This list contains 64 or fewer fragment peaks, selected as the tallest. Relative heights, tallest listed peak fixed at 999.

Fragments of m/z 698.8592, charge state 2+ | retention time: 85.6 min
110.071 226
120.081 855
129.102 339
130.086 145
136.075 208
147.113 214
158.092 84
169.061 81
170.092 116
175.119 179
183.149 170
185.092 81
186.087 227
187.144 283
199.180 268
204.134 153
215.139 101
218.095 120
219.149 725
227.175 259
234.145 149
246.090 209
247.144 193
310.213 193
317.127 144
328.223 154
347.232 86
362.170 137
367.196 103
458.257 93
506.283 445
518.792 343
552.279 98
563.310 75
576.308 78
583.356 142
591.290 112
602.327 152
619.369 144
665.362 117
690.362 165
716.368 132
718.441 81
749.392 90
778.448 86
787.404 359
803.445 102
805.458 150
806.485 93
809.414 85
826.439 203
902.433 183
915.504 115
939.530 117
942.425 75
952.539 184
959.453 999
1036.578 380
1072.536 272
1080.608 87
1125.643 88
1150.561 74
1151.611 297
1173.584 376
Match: NMAQFSVLPPRH, 0.99
Modifications: none; Calculated mass: 1395.7081 Da; Mass error: -3.1 ppm; Share of listed intensity explained: 26%; Backbone bonds with an ion: 7 of 11; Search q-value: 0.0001; Source protein: S-methyl-5'-thioadenosine phosphorylase (Mtap, Q9CQ65); Measured neutral mass: 1395.704 Da; Order not shown by the fragments: N1-M2, P9-H12
Annotation:
110.071 226 Imm-H
120.081 855 Imm-F
129.102 339 ?
130.086 145 ?
136.075 208 ?
147.113 214 ?
158.092 84 ?
169.061 81 ?
170.092 116 ?
175.119 179 ?
183.149 170 ?
185.092 81 ?
186.087 227 ?
187.144 283 ?
199.180 268 ?
204.134 153 ?
215.139 101 ?
218.095 120 a2
219.149 725 ?
227.175 259 ?
234.145 149 ?
246.090 209 b2
247.144 193 ?
310.213 193 internal VLP
317.127 144 b3
328.223 154 ?
347.232 86 ?
362.170 137 ?
367.196 103 ?
458.257 93 ?
506.283 445 y4
518.792 343 ?
552.279 98 ?
563.310 75 ?
576.308 78 ?
583.356 142 ?
591.290 112 ?
602.327 152 ?
619.369 144 y5
665.362 117 ?
690.362 165 parent-NH3²⁺
716.368 132 ?
718.441 81 y6
749.392 90 ?
778.448 86 ?
787.404 359 ?
803.445 102 ?
805.458 150 y7
806.485 93 ?
809.414 85 ?
826.439 203 ?
902.433 183 ?
915.504 115 ?
939.530 117 ?
942.425 75 ?
952.539 184 y8
959.453 999 ?
1036.578 380 ?
1072.536 272 ?
1080.608 87 y9
1125.643 88 ?
1150.561 74 ?
1151.611 297 y10
1173.584 376 ?

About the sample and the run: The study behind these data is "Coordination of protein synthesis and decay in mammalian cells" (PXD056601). Derived from Mus musculus. Digestion: trypsin. Setup: Orbitrap Exploris 480, HCD.